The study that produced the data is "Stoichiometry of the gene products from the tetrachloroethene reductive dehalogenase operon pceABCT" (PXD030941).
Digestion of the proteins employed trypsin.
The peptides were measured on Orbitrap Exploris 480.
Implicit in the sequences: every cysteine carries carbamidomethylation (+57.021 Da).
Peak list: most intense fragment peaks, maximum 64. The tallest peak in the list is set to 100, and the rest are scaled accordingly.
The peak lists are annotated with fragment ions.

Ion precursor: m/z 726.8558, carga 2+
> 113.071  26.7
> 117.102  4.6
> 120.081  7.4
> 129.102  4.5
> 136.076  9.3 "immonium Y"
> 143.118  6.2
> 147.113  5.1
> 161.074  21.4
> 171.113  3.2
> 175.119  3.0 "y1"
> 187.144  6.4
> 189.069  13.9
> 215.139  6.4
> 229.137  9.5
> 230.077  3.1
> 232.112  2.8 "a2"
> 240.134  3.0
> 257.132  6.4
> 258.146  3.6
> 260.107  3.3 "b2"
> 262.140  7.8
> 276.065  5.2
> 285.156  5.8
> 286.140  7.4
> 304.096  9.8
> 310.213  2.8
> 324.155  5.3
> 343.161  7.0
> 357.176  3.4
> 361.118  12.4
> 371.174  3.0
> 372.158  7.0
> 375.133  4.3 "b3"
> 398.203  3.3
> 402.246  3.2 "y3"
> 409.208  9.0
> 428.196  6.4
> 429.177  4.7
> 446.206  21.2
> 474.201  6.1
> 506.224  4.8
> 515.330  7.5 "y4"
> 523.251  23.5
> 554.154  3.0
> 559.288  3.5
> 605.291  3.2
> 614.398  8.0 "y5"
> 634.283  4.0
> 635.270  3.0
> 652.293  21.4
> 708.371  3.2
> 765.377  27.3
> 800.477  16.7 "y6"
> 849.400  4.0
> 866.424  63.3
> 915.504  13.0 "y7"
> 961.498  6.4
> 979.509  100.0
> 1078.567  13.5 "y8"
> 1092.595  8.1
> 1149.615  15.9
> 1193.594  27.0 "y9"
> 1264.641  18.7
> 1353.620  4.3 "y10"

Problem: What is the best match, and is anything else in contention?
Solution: VCDYDWVLNIR
Confidence: 90%

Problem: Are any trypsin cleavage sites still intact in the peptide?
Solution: No, none.

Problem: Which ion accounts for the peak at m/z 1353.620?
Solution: The ion observed at m/z 1353.620 is y10. It represents the last 10 residues (CDYDWVLNIR), charge 1+.

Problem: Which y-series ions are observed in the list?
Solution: y1, y3, y4, y5, y6, y7, y8, y9 and y10.

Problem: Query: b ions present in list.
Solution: b2 and b3.